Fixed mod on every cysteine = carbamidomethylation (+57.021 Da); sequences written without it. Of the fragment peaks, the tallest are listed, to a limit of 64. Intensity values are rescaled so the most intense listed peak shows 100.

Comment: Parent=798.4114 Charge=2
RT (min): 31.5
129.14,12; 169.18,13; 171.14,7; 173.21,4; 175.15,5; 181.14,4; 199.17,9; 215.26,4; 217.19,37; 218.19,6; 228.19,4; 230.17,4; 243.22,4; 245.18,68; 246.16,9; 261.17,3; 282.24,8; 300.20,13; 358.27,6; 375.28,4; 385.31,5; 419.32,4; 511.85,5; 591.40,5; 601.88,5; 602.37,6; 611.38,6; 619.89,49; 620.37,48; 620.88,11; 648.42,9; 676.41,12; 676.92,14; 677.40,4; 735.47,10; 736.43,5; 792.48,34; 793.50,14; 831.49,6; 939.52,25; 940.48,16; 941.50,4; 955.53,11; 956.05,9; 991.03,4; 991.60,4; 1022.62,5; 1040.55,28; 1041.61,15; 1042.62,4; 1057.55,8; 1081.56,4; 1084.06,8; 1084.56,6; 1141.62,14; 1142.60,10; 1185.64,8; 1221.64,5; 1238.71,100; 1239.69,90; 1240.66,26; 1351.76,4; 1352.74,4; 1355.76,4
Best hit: LMIPTTFGSGSEVTR
How sure: almost certain
Formula: C69H114N18O23S
Monoisotopic mass: 1594.8025 Da
Matched intensity: 64%
Protein match: Iron-containing alcohol dehydrogenase (Nmar_0161, A9A1T6)
Residues: 102-116
Precursor neutral mass: 1594.808 Da
Residues whose order the peaks leave open: L1-M2, S11-E12, V13-T14
Ions assigned: 175.15 (y1), 217.19 (a2), 228.19 (b2-NH3), 245.18 (b2), 375.28 (y3), 511.85 (y10-H2O^2+), 591.40 (y5), 619.89 (y12^2+), 648.42 (y6), 676.41 (y13^2+), 735.47 (y7), 736.43 (y7 13C), 792.48 (y8), 793.50 (y8 13C), 939.52 (y9), 940.48 (y9 13C), 1022.62 (y10-H2O), 1040.55 (y10), 1041.61 (y10 13C), 1141.62 (y11), 1142.60 (y11 13C), 1238.71 (y12), 1239.69 (y12 13C), 1351.76 (y13)

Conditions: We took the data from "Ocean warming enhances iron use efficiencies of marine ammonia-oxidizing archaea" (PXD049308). Sample source (organism): Nitrosopumilus maritimus SCM1. Sample conditions: strain: SCM1; material: whole cells; medium: trace metal clean medium with 1 mM ammonia. Peptides were produced with trypsin as the protease. Instrument: Orbitrap Fusion. Fragment masses are of low resolution, good to about 0.5 m/z.